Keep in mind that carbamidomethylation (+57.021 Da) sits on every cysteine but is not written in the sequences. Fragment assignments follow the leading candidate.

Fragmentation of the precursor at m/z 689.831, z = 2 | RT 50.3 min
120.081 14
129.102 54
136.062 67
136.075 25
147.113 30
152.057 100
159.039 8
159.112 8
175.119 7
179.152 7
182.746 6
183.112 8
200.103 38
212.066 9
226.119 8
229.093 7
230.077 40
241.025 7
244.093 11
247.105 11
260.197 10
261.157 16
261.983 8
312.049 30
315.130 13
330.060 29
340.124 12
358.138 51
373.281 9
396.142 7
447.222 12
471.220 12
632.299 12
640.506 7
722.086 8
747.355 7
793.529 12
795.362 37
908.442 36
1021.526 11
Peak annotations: 147.113: y1 +K, 261.157: y2 +N, 447.222: y4 +GE, 632.299: y6 +NA, 795.362: y7 +Y, 908.442: y8 +L, 1021.526: y9 +I, 159.039: b1 +(+43.01)-D, 230.077: b2 +A, 358.138: b3 +Q, 471.220: b4 +I, 747.355: b6 +LY, 129.102: y1-H2O, 212.066: b2-H2O, 340.124: b3-H2O, 136.075: Imm-Y
First choice: (+43.01)-DAQILYNAGENK
Match confidence: medium, 80%
Measured neutral mass: 1377.647 Da

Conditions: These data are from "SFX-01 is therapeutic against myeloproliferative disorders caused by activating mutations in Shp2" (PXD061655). Organism of origin: Mus musculus. Sample conditions: material: CD11b+ myeloid bone marrow cells; genotype: Ptpn11 D61G heterozygous; time: 2 h; medium: serum-free medium; extract: TiO2-enriched phosphopeptides. Digestion enzyme: trypsin. The instrument was Q Exactive.